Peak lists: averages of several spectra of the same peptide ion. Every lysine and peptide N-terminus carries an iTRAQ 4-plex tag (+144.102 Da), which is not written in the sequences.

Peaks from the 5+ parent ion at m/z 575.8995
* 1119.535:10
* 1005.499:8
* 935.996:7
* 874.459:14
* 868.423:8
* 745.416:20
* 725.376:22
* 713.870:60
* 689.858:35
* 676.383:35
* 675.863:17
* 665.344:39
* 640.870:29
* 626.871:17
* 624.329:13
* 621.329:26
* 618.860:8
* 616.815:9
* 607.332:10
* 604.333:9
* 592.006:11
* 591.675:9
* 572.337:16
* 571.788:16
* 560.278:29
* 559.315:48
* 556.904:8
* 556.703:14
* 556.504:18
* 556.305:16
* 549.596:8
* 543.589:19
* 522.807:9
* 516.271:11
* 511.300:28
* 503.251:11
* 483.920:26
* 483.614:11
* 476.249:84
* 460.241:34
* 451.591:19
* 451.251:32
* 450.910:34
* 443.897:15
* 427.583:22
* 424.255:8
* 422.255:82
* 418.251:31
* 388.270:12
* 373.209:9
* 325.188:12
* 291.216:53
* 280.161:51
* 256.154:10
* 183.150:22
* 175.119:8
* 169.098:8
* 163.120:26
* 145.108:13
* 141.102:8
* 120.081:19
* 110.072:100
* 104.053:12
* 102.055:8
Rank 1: RTS(+79.97)EATKVHAPPINMESVHMK
Certainty: weak
Alternative assignments: RTSEAT(+79.97)KVHAPPINMESVHMK - very weak; RT(+79.97)SEATKVHAPPINMESVHMK - very weak
Protein: Coatomer subunit delta (Arcn1, Q5XJY5); Residues: 257-277; Species: Mus musculus
Ions assigned for the first candidate: 291.216 is y1 +K; 422.255 is y2 +M; 559.315 is y3 +H; 280.161 is y3²⁺; 745.416 is y5 +SV; 373.209 is y5²⁺; 874.459 is y6 +E; 1005.499 is y7 +M; 503.251 is y7²⁺; 1119.535 is y8 +N; 560.278 is y8²⁺; 616.815 is y9²⁺ +I; 665.344 is y10²⁺ +P; 443.897 is y10³⁺; 713.870 is y11²⁺ +P; 476.249 is y11³⁺; 571.788 is b7²⁺; 621.329 is b8²⁺ +V; 689.858 is b9²⁺ +H; 460.241 is b9³⁺; 725.376 is b10²⁺ +A; 483.920 is b10³⁺; 516.271 is b11³⁺ +P; 935.996 is b14²⁺ +PIN; 624.329 is b14³⁺; 522.807 is b7-H3PO4²⁺; 572.337 is b8-H3PO4²⁺; 640.870 is b9-H3PO4²⁺; 676.383 is b10-H3PO4²⁺; 556.305 is prec-H3PO4⁵⁺; 141.102 is AP-CO internal; 169.098 is AP internal; 325.188 is PIN internal; 102.055 is immonium E; 104.053 is immonium M; 110.072 is immonium H; 145.108 is tag ion; 556.504 is prec-H3PO4⁵⁺+i; 556.703 is prec-H3PO4⁵⁺+2i; 556.904 is prec-H3PO4⁵⁺+3i

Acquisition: The origin of the sample is Mus musculus. Fragmentation method: HCD.